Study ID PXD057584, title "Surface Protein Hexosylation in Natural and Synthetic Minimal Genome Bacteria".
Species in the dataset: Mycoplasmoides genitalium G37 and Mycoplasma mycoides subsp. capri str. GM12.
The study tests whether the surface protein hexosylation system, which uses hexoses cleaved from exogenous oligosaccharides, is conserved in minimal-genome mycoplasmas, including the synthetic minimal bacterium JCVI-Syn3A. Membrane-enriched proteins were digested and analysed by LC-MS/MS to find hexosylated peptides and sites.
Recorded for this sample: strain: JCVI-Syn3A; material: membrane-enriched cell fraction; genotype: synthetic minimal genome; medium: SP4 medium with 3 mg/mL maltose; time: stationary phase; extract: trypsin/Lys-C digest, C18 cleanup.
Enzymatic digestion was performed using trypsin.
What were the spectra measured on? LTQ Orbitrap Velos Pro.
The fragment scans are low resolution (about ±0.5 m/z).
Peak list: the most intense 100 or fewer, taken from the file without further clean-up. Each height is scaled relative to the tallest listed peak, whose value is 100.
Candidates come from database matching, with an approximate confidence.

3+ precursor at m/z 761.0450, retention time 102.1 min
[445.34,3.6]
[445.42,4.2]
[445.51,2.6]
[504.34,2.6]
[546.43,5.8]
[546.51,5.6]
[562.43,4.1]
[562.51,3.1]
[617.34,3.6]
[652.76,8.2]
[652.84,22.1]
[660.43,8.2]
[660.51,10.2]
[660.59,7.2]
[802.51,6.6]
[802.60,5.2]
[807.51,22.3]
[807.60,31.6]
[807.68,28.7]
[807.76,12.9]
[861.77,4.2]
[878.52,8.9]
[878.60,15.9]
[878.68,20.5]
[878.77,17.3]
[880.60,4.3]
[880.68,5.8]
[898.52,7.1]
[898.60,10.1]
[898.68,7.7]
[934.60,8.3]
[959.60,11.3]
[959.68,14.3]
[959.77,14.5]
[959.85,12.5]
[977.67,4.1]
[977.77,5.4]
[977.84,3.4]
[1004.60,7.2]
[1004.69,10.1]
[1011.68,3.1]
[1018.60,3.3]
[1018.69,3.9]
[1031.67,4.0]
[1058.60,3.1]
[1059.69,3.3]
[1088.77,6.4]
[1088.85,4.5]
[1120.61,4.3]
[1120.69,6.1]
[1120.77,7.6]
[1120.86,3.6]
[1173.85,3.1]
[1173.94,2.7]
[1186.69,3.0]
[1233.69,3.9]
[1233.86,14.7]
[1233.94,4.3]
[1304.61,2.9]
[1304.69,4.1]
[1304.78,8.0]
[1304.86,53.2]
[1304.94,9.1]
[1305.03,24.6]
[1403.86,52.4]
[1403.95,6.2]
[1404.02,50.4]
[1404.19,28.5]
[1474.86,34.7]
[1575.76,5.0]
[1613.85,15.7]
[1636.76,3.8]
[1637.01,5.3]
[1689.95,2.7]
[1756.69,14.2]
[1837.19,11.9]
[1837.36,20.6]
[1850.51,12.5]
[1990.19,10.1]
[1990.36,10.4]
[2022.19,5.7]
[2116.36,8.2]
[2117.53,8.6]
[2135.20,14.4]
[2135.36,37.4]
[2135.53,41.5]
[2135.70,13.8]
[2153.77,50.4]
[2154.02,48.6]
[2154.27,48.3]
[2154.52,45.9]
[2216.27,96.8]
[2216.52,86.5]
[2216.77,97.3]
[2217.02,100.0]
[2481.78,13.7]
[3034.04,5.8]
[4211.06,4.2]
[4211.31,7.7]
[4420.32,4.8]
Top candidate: SGETEDTTIADLAVAFNTGQIK
Estimated probability: 90%
PTMs: none | Formula: C97H157N25O38 | Theoretical neutral mass: 2280.1121 Da | Explained intensity: 25% | Bonds covered: 13 of 21 | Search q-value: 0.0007 | Protein: Enolase (eno, Q6MTZ2) | Observed mass: 2280.113 Da
Fragment annotation: 445.42 is y4, 504.34 is b5, 546.43 is y5, 617.34 is b12++, 652.84 is b13++, 660.51 is y6, 802.51 is b16-H2O++, 807.60 is y7, 861.77 is y8-NH3, 878.68 is y8, 880.68 is y17-H2O++, 934.60 is b9, 959.77 is y9-H2O, 977.77 is y9, 1004.69 is y19++, 1011.68 is b20++, 1031.67 is y10-NH3, 1088.77 is y21-H2O++, 1120.77 is b11, 1233.86 is b12, 1304.86 is b13, 1403.86 is b14, 1474.86 is b15, 1837.19 is b18, 1990.36 is y19-H2O, 2022.19 is b20, 2135.36 is b21